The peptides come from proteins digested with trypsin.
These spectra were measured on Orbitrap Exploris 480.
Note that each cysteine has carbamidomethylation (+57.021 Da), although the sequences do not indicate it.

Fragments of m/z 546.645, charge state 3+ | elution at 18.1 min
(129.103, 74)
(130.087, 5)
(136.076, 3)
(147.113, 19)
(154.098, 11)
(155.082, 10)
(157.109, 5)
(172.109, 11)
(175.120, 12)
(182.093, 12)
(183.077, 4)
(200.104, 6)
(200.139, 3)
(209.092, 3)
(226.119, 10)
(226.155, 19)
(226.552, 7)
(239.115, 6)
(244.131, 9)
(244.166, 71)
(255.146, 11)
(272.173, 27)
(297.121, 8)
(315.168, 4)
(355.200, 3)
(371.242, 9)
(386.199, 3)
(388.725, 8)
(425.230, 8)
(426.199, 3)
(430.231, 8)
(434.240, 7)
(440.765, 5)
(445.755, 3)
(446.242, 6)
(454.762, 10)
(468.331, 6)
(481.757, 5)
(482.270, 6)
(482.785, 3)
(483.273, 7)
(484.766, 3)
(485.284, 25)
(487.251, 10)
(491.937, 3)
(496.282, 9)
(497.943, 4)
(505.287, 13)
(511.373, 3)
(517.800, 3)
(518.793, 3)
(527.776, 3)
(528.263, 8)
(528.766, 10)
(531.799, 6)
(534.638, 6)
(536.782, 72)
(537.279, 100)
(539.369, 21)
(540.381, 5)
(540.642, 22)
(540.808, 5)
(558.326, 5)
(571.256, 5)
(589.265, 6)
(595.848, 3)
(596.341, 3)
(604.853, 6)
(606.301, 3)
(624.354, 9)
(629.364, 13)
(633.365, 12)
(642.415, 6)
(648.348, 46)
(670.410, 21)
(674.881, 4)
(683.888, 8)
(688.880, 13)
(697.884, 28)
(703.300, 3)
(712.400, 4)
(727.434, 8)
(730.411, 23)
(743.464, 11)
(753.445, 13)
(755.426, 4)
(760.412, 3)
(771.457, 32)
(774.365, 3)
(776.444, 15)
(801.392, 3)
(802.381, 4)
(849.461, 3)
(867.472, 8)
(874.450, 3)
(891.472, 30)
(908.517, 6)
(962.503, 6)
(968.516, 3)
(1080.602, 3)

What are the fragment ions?
147.113 [y1 +K] | 244.166 [y2 +P] | 430.231 [y4 +GE] | 558.326 [y5 +K] | 629.364 [y6 +A] | 730.411 [y7 +T] | 867.472 [y8 +H] | 434.240 [y8^2] | 968.516 [y9 +T] | 484.766 [y9^2] | 468.331 [b4] | 539.369 [b5 +A] | 670.410 [b6 +M] | 771.457 [b7 +T] | 908.517 [b8 +H] | 454.762 [b8^2] | 505.287 [b9^2 +T] | 1080.602 [b10 +A] | 540.808 [b10^2] | 604.853 [b11^2 +K] | 633.365 [b12^2 +G] | 697.884 [b13^2 +E] | 129.103 [y1-18] | 130.087 [y1-17] | 355.200 [y3-18] | 712.400 [y7-18] | 849.461 [y8-18] | 425.230 [y8-18^2] | 226.155 [b4-17^2] | 753.445 [b7-18] | 445.755 [b8-18^2] | 496.282 [b9-18^2] | 531.799 [b10-18^2] | 595.848 [b11-18^2] | 596.341 [b11-17^2] | 624.354 [b12-18^2] | 688.880 [b13-18^2] | 511.373 [a5] | 642.415 [a6] | 743.464 [a7] | 540.642 [p-18^3] | 200.139 [int(AK)] | 239.115 [int(TH)] | 315.168 [int(KGE)]

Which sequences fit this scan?
- RVIVAMTHTAKGEPK - 99%
Probable co-eluting peptide: QADKYNVPR (2+), giving 175.120 [y1] | 200.104 [b2] | 272.173 [y2] | 371.242 [y3] | 485.284 [y4] | 648.348 [y5] | 776.444 [y6] | 891.472 [y7] | 962.503 [y8]